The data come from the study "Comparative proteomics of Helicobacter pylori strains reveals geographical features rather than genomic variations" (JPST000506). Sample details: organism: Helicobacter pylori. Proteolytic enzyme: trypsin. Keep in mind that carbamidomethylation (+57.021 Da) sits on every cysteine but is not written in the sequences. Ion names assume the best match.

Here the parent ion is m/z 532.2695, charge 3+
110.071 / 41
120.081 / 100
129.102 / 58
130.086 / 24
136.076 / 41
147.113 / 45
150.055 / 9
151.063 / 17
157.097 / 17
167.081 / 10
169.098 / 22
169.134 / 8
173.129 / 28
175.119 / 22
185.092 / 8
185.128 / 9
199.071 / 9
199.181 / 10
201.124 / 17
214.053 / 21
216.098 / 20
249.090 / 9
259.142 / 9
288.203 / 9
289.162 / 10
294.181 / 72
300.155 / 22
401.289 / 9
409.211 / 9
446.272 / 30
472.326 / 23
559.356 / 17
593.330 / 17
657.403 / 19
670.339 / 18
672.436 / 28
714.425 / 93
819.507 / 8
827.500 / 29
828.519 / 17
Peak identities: y1 +K (147.113); y2 +F (294.181); y3 +D (409.211); y5 +AL (593.330); b2 +TM(ox) (249.090); y1-H2O (129.102); y1-NH3 (130.086); b2-CH4SO (185.092); int. ALD (300.155); immonium H (110.071); immonium F (120.081)
Sequences that fit:
  TM(ox)QDFHLIALDFK	99%
Modifications: oxidation on M2
Mass error: +0.3 ppm
Share of listed intensity explained: 41%
Measured neutral mass: 1593.787 Da
Order taken from the database: T1-M2, Q3-I8, A9-L10